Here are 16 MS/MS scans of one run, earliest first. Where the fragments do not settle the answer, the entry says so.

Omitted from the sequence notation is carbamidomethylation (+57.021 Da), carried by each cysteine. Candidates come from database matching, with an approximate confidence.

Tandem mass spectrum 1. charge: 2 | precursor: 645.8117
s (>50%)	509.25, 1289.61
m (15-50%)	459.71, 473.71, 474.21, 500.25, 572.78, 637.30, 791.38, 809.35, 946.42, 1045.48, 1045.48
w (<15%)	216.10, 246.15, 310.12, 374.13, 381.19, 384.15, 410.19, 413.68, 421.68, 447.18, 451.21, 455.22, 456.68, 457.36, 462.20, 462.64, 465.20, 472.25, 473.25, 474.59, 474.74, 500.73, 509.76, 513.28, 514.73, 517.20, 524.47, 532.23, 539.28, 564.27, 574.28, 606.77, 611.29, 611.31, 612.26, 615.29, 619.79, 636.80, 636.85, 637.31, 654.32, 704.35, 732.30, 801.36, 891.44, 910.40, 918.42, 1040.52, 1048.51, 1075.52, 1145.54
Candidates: {"NTGQVHGDHVVQ": "confident, 99%"}
Theoretical neutral mass: 1289.6113 Da
Precursor error: -1.9 ppm
Intensity explained: 37%
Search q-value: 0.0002
Precursor neutral mass: 1289.609 Da
Ions assigned: 246.15 y2; 654.32 y6; 791.38 y7; 509.76 y9^2; 1075.52 y10; 216.10 b2; 500.25 b5; 637.30 b6; 809.35 b8; 946.42 b9; 473.71 b9^2; 1045.48 b10; 572.78 b11^2; 384.15 b4-NH3; 465.20 b9-NH3^2; 514.73 b10-NH3^2; 564.27 b11-NH3^2; 918.42 a9; 636.80 precursor-H2O^2; 310.12 HGD internal

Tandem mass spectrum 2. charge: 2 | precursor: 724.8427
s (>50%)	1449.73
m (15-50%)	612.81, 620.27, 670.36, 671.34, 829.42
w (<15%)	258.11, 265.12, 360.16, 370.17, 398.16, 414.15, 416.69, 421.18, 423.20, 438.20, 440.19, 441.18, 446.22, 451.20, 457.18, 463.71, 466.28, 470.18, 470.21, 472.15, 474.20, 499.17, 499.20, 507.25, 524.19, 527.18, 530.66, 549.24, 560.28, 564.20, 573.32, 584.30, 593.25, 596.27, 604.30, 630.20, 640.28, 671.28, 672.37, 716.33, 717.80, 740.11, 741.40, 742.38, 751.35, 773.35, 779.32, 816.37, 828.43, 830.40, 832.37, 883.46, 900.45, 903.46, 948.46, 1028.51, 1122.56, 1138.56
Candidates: {"YEQQASAPQ(+0.98)AQAR": "unlikely, 20%", "YEQQASAPQAQ(+0.98)AR": "unlikely, 15%"}
The site of the modification is ambiguous.
Precursor neutral mass: 1447.671 Da
Ions assigned (best match): 671.34 y6; 742.38 y7; 829.42 y8; 900.45 y9; 1028.51 y10; 421.18 b3; 620.27 b5; 1138.56 y11-H2O; 265.12 a2; 716.33 precursor-NH3^2

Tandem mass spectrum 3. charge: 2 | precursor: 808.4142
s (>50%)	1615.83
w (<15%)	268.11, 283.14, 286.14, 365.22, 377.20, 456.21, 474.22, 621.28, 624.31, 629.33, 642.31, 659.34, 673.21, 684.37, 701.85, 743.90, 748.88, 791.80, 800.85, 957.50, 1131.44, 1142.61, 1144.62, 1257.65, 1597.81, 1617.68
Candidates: {"ETKN(+0.98)GKPTVLGDEAR": "probable, 85%"}
Theoretical neutral mass: 1614.8213 Da
Precursor error: -4.6 ppm
Intensity explained: 79%
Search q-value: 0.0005
Precursor neutral mass: 1614.814 Da
Ions assigned: 957.50 y9; 1142.61 y11; 1257.65 y12; 629.33 y12^2; 743.90 y14^2; 474.22 b4; 659.34 b6; 684.37 y13-H2O^2; 456.21 b4-H2O; 642.31 b6-NH3; 1615.83 precursor

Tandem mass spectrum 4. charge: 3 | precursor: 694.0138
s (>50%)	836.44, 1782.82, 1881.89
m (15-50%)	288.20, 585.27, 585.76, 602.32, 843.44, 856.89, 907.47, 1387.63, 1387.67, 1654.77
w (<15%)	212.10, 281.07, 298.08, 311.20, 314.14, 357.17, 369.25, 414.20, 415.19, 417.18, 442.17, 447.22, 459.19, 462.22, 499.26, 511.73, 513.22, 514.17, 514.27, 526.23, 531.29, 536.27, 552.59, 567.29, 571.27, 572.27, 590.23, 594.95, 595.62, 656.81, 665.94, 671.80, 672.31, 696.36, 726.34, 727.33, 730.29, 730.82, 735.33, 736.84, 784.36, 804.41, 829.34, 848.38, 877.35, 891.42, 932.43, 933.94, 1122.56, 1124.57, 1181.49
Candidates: {"VVVAGGQESMSQAPHAQN(+0.98)LR": "probable, 90%", "VVVAGGQESMSQAPHAQ(+0.98)NLR": "unlikely, 5%"}
The site of the modification is ambiguous.
Theoretical neutral mass: 2079.0167 Da
Precursor error: +1.4 ppm
Intensity explained: 42%
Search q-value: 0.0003
Precursor neutral mass: 2079.020 Da
Ions assigned (best match): 288.20 y2; 531.29 y4; 602.32 y5; 836.44 y7; 907.47 y8; 1122.56 y10; 735.33 y13^2; 1654.77 y15; 1782.82 y17; 1881.89 y18; 369.25 b4; 514.27 y4-NH3; 726.34 y13-H2O^2; 932.43 y18-H2O^2

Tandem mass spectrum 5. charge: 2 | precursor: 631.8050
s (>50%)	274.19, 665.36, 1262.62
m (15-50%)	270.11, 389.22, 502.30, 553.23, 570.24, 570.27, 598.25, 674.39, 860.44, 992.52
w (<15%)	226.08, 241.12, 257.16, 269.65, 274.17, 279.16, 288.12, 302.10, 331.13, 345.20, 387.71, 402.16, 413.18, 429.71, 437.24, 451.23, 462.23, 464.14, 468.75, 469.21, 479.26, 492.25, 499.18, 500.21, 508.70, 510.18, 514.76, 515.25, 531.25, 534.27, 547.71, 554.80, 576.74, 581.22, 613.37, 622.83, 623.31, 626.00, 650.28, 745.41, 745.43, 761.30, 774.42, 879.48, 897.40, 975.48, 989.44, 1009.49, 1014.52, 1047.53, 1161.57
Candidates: {"TDANN(-17.03)VYIDVR": "possible, 50%", "TDAN(-17.03)NVYIDVR": "unlikely, 20%"}
The site of the modification is ambiguous.
Precursor neutral mass: 1261.595 Da
Ions assigned (best match): 274.19 y2; 389.22 y3; 502.30 y4; 665.36 y5; 975.48 y8; 1161.57 y10; 288.12 b3; 402.16 b4; 499.18 b5; 598.25 b6; 761.30 b7; 257.16 y2-NH3; 514.76 y9-H2O^2; 515.25 y9-NH3^2; 270.11 b3-H2O; 581.22 b6-NH3

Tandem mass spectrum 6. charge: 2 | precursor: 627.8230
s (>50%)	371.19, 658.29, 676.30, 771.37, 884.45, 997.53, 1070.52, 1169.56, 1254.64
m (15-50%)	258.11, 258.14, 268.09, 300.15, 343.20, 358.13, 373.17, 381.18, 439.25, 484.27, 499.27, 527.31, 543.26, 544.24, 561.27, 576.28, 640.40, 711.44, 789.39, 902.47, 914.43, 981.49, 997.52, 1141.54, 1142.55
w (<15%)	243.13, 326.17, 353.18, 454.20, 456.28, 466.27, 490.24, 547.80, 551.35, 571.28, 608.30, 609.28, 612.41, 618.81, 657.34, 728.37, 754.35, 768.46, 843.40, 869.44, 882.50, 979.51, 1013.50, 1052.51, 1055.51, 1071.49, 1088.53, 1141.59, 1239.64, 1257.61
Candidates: unidentified
Precursor neutral mass: 1253.631 Da

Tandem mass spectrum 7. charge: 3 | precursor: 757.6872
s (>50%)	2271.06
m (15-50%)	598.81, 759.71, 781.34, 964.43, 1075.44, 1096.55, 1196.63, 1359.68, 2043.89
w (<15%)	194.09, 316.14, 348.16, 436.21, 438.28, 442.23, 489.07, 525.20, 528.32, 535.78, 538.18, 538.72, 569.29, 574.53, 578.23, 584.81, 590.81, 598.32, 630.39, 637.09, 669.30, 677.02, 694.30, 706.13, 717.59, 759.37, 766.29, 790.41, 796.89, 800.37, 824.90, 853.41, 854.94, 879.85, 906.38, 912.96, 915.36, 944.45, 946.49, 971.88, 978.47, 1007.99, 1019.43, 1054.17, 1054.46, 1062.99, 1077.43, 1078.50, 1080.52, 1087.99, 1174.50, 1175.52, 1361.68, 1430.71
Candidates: {"VKDGKPQ(+0.98)DEVVYMSAMEESK": "likely, 75%"}
Precursor neutral mass: 2270.040 Da
Ions assigned: 694.30 y6; 781.34 y7; 1075.44 y9; 1174.50 y10; 2043.89 y18; 528.32 b5; 1196.63 b11; 598.81 b11^2; 1359.68 b12; 824.90 b15^2; 1062.99 b19^2; 1080.52 b10-NH3; 1054.46 b19-NH3^2; 2271.06 precursor

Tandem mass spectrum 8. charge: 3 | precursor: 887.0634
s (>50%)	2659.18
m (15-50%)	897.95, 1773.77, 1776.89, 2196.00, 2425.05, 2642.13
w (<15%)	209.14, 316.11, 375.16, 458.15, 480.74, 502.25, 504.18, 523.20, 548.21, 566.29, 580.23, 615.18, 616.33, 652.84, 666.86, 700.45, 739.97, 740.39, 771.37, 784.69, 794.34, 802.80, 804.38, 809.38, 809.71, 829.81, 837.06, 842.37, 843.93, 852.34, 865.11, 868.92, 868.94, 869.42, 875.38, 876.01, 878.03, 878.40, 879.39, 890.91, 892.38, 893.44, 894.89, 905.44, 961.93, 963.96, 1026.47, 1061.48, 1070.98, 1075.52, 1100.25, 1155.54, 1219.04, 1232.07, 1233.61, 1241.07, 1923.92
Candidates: {"YADNGSEDAEEFTVTAN(+0.98)GRVDIER": "possible, 50%"}
Precursor neutral mass: 2658.168 Da
Ions assigned: 566.29 y10^2; 868.92 y15^2; 1026.47 y18^2; 2196.00 y20; 2425.05 y22; 1061.48 y19-NH3^2

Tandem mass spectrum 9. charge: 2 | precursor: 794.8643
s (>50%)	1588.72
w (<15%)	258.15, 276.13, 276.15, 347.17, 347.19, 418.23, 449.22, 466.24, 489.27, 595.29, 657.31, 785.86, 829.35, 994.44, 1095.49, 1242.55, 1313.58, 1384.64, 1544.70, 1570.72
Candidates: {"GFAAFTPDEAAAAAEK + a sodium ion in place of a proton (+21.982 Da) (site open)": "probable, 90%"}
Precursor neutral mass: 1587.714 Da
Ions assigned: 276.15 y2; 347.19 y3; 418.23 y4; 489.27 y5; 994.44 y10; 1095.49 y11; 657.31 y13^2; 1384.64 y14; 276.13 b3; 347.17 b4; 595.29 b6; 829.35 b8; 1242.55 b13; 1313.58 b14; 258.15 y2-H2O; 785.86 precursor-H2O^2; 1588.72 precursor

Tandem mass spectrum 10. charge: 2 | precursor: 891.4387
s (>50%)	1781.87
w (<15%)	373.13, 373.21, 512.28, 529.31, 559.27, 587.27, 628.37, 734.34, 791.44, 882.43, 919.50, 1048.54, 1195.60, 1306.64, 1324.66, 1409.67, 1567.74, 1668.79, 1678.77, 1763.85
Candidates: {"LTNEEFEQYVRPEK": "confident, 99%"}
Theoretical neutral mass: 1780.8632 Da
Precursor error: -0.2 ppm
Intensity explained: 97%
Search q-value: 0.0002
Precursor neutral mass: 1780.863 Da
Ions assigned: 373.21 y3; 529.31 y4; 628.37 y5; 791.44 y6; 919.50 y7; 1048.54 y8; 1195.60 y9; 1324.66 y10; 1567.74 y12; 1668.79 y13; 587.27 b5; 734.34 b6; 1409.67 b11; 512.28 y4-NH3; 1306.64 y10-H2O; 559.27 a5; 882.43 precursor-H2O^2; 1781.87 precursor; 373.13 NEE internal

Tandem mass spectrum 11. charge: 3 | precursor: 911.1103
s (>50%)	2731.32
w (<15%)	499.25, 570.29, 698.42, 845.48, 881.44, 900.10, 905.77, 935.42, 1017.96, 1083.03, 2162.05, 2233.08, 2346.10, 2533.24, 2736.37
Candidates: {"AEGQLAPHSADWDENKHFPVDVLR": "possible, 60%"}
Precursor neutral mass: 2730.309 Da
Ions assigned: 698.42 y6; 845.48 y7; 2162.05 y18; 2233.08 y19; 499.25 b5; 570.29 b6; 935.42 b17-NH3^2; 2731.32 precursor

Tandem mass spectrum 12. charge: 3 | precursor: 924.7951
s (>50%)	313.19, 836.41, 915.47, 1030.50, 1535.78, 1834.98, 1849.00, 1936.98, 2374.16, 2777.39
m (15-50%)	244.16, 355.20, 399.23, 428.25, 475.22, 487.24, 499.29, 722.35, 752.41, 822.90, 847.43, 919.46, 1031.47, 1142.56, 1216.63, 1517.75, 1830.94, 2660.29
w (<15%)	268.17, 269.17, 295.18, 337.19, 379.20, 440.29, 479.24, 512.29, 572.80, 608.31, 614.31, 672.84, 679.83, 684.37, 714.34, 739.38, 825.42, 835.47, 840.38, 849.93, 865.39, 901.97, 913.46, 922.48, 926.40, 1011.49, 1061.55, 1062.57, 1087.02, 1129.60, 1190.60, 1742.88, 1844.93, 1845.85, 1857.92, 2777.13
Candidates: {"LGIDPEKYNVN(+0.98)GGSIAIGHPFGMTGAR": "possible, 55%"}
Precursor neutral mass: 2771.363 Da
Ions assigned: 836.41 y8; 487.24 y9^2; 1030.50 y10; 2374.16 y23; 399.23 b4; 1129.60 b10; 679.83 b13^2; 1742.88 b17; 1936.98 b19; 714.34 b14-H2O^2; 337.19 PEK-H2O internal; 355.20 PEK internal

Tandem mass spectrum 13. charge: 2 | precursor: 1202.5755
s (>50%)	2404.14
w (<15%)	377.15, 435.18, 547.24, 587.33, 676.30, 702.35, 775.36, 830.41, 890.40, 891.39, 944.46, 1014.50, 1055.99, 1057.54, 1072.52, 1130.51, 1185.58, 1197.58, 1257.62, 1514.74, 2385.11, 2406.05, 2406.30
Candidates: {"NFDGLEVDGTVAQ(+0.98)INQDGQLNR": "likely, 80%", "NFDGLEVDGTVAQINQDGQLNR at M+1": "unlikely, 5%"}
The extra dalton could be deamidation or an isotope peak.
Precursor neutral mass: 2403.136 Da
Ions assigned (best match): 587.33 y5; 702.35 y6; 830.41 y7; 944.46 y8; 1057.54 y9; 1257.62 y11; 1514.74 y14; 1014.50 y19^2; 377.15 b3; 547.24 b5; 676.30 b6; 775.36 b7; 890.40 b8; 1130.51 b11-NH3; 2404.14 precursor

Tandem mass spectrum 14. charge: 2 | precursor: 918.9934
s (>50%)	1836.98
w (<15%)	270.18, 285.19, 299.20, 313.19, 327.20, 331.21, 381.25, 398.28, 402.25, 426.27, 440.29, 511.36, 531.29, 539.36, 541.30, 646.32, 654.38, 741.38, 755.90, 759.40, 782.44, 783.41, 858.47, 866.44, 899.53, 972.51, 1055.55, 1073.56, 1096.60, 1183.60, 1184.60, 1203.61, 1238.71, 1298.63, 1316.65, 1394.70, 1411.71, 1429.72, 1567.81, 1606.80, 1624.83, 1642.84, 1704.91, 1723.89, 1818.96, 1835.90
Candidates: {"IVGGVLDQT(-18.01)NVLDEAGVR": "probable, 85%"}
Theoretical neutral mass: 1835.9741 Da
Precursor error: -1.0 ppm
Intensity explained: 82%
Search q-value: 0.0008
Precursor neutral mass: 1835.972 Da
Ions assigned: 331.21 y3; 402.25 y4; 531.29 y5; 646.32 y6; 759.40 y7; 858.47 y8; 972.51 y9; 1055.55 y10; 1183.60 y11; 1298.63 y12; 1411.71 y13; 755.90 y14^2; 1567.81 y15; 1624.83 y16; 1723.89 y17; 270.18 b3; 327.20 b4; 426.27 b5; 539.36 b6; 654.38 b7; 782.44 b8; 741.38 y7-H2O; 1394.70 y13-NH3; 1606.80 y16-H2O; 398.28 a5; 511.36 a6; 1836.98 precursor; 313.19 VGGV internal

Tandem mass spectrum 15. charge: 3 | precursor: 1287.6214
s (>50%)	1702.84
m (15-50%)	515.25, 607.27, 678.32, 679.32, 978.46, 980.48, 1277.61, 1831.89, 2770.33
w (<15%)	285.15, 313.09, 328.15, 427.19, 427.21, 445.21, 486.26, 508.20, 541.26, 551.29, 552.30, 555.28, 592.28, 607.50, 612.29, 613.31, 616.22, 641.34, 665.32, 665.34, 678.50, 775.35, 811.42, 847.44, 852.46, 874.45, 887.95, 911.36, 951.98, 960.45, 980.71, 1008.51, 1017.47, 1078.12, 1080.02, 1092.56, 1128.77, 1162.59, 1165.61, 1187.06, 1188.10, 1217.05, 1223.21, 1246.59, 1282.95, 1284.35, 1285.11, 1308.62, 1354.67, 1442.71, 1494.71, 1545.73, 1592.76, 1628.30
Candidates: {"AASDVYAPVSGEVIEGNGELAGAPETVN(+0.98)ALPESGGWFAK": "likely, 75%", "AASDVYAPVSGEVIEGN(+0.98)GELAGAPETVNALPESGGWFAK": "unlikely, 5%"}
The site of the modification is ambiguous.
Precursor neutral mass: 3859.842 Da
Ions assigned (best match): 551.29 y4; 665.34 y6; 978.46 y9; 1162.59 y11; 1277.61 y12; 887.95 y17^2; 1831.89 y18; 1008.51 y20^2; 1187.06 y24^2; 607.27 b6; 678.32 b7; 775.35 b8; 874.45 b9; 1246.59 b13; 1545.73 b16; 2770.33 b29; 960.45 y9-H2O; 1092.56 y22-H2O^2; 328.15 PET internal

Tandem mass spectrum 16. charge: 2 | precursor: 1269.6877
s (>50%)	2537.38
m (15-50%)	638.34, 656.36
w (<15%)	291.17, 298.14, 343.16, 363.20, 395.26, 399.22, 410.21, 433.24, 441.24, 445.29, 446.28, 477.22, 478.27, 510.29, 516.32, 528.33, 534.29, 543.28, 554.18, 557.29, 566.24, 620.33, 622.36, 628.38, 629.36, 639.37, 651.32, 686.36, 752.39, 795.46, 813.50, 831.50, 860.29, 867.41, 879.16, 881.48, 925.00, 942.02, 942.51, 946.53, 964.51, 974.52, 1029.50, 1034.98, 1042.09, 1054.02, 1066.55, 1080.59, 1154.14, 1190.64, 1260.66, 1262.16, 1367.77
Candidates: {"LVQDSIPGAGGADLALLDALITAASGK at M+1": "probable, 90%"}
Theoretical neutral mass: 2536.3748 Da
Intensity explained: 62%
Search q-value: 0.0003
Precursor neutral mass: 2537.361 Da (M+1 peak)
Ions assigned: 291.17 y3; 433.24 y5; 534.29 y6; 831.50 y9; 946.53 y10; 622.36 y13^2; 543.28 b5; 656.36 b6; 881.48 b9; 1066.55 b12; 629.36 y7-H2O; 638.34 b6-H2O; 1260.66 precursor-NH3^2; 2537.38 precursor

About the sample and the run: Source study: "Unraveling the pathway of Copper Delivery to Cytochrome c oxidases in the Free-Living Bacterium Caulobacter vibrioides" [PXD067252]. The sample was obtained from Caulobacter vibrioides NA1000. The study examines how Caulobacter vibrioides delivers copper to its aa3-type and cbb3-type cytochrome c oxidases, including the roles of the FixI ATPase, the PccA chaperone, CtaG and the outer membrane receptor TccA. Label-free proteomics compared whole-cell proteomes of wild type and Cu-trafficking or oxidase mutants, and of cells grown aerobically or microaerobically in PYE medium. Sample details: strain: NA1000; material: whole cells. Enzyme: trypsin. Instrument = timsTOF Pro.